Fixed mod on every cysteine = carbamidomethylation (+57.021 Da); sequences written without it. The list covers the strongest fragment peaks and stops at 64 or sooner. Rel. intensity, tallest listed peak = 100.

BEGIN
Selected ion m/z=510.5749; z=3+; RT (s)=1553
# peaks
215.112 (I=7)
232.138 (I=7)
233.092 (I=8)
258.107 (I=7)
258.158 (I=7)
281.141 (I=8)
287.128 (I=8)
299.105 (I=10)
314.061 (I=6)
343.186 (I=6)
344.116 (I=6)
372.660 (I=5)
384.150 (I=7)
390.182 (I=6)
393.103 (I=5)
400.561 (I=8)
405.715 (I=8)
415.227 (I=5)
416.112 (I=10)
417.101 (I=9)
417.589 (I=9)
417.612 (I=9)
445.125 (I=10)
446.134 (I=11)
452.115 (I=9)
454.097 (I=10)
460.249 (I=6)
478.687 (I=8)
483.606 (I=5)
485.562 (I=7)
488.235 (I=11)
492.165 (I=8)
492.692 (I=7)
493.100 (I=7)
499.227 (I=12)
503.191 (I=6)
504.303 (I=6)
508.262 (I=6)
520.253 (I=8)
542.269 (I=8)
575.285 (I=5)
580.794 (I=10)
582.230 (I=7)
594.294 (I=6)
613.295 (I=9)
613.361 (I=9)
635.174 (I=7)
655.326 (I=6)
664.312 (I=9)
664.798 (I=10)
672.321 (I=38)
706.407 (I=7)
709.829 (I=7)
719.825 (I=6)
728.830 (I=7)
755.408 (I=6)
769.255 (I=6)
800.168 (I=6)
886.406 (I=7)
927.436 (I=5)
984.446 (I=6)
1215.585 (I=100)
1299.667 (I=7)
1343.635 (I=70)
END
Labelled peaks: 215.112 -> y2-NH3, 232.138 -> y2, 287.128 -> a3, 405.715 -> y7-H2O²⁺, 460.249 -> y4, 542.269 -> y9-H2O²⁺, 575.285 -> y5, 664.312 -> y12-NH3²⁺, 672.321 -> y6, 1215.585 -> y11
Hits: {"GQEGGSWRPDLDGR": 0.90}
Precursor error: +0.7 ppm | Matched intensity: 30% | Backbone bonds with an ion: 5 of 13 | Taxon: Caulobacter vibrioides | Neutral mass: 1528.703 Da | Order not shown by the fragments: G1-E3, G4-R8, L11-D12, G13-R14

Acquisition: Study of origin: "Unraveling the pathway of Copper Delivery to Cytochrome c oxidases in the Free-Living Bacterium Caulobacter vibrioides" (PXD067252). Sample: Caulobacter vibrioides NA1000. Recorded for this sample: strain: NA1000; material: whole cells. Proteins were digested with trypsin. Instrument for these spectra: timsTOF Pro.